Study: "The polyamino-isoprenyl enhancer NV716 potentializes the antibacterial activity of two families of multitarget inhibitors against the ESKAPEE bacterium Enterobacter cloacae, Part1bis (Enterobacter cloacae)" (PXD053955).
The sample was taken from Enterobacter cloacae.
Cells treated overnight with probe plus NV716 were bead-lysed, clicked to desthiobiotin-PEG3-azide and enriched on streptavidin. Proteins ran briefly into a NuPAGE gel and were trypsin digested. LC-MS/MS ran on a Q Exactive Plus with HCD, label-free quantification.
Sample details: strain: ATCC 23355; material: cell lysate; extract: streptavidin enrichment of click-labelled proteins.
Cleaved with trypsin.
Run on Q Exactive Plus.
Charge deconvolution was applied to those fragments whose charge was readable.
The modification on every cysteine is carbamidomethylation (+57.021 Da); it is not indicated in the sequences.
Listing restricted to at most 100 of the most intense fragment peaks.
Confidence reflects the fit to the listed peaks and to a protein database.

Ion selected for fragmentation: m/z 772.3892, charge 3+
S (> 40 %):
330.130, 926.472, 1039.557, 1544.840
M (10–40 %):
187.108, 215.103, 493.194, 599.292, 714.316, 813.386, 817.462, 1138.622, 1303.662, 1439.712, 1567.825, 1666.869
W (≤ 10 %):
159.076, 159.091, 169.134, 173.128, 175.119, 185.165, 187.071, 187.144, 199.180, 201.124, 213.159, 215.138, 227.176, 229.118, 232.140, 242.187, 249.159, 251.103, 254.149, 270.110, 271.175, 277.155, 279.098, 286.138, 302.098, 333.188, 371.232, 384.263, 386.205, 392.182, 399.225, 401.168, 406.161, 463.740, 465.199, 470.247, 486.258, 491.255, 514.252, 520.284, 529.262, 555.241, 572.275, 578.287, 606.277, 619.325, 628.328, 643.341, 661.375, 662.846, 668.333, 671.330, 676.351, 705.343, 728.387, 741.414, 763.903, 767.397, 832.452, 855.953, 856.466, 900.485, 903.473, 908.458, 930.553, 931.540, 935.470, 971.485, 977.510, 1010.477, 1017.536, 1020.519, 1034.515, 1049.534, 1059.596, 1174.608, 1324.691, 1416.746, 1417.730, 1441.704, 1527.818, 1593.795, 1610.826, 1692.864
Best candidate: DVDYIVK[+43.0058]DGEVIIVDEHTGR
Conf.: high
PTMs: carbamylation on K7; Elemental formula: C100H159N27O36; Monoisotopic mass: 2314.1441 Da; Error: +0.7 ppm; Share of listed intensity explained: 61%; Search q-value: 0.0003; Protein match: Protein translocase subunit SecA (secA, A0A6S5JML9); Location: 323-342; Species: Enterobacter cloacae; Order not shown by the fragments: D1-V2, G9-E10
Peak labels: 159.076 internal TG, 175.119 y1, 185.165 internal IV-CO, 187.071 internal GE, 187.108 a2, 199.180 internal II-CO, 201.124 internal EV-CO, 213.159 internal IV, 215.103 b2, 227.176 internal II, 229.118 internal EV, 232.140 y2, 249.159 internal YI-CO, 251.103 internal DY-CO, 271.175 internal VK[+43.0058], 277.155 internal YI, 279.098 internal DY, 286.138 internal GEV, 302.098 internal DGE, 330.130 b3, 333.188 y3, 384.263 internal IVK[+43.0058], 386.205 internal VK[+43.0058]D, 392.182 internal DYI, 399.225 internal GEVI, 401.168 internal DGEV, 463.740 y8²⁺, 465.199 a4, 470.247 y4, 493.194 b4, 520.284 y9²⁺, 578.287 a5, 599.292 y5, 606.277 b5, 662.846 y12²⁺, 705.343 b6, 714.316 y6, 813.386 y7, 903.473 y16-NH3²⁺, 908.458 y8-H2O, 926.472 y8, 1039.557 y9, 1138.622 y10, 1324.691 y12, 1439.712 y13, 1593.795 y14-NH3, 1610.826 y14, 1692.864 y15-NH3